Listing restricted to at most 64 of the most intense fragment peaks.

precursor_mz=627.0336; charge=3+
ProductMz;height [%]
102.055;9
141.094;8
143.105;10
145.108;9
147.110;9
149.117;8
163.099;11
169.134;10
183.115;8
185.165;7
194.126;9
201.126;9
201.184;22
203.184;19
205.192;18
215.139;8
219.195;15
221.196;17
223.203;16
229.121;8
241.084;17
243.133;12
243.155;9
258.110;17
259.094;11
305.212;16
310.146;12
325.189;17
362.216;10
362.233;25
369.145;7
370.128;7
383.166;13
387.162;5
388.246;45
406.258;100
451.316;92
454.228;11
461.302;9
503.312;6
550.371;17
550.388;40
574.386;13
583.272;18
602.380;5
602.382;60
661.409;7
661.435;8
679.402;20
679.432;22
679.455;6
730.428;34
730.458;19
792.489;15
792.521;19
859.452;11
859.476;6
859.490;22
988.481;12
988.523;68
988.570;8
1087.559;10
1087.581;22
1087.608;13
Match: [+304.2054]-TPVQEEVIEVK[+304.2054]
Probability: 99%
Formula: C70[13C]14H143N19[15N]2O26; Monoisotopic mass: 1878.0924 Da; Share of listed intensity explained: 56%; Backbone bonds with an ion: 10 of 10; From protein: Titin (TTN, A0ABI8A553)
Fragment annotation:
y1	451.316
y2	550.388
y3	679.432
y4	792.521
b1	406.258
b2	503.312
b3	602.382
b4	730.428
b5	859.476
b6	988.523
b7	1087.581
y3-H2O	661.409
y4-NH3++	388.246
a3	574.386
internal-IE-CO	215.139
internal-IE	243.133
internal-QE	258.110
internal-PVQ	325.189
internal-PVQE	454.228
internal-PVQEE	583.272
E immonium	102.055
tag ion	305.212

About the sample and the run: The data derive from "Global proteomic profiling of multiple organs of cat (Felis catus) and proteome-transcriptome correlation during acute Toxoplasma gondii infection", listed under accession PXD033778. The specimen is from Felis catus. Experimental condition: time: 7 days post-infection. Protease for the digest: trypsin. The experiment used TripleTOF 5600 as its mass spectrometer.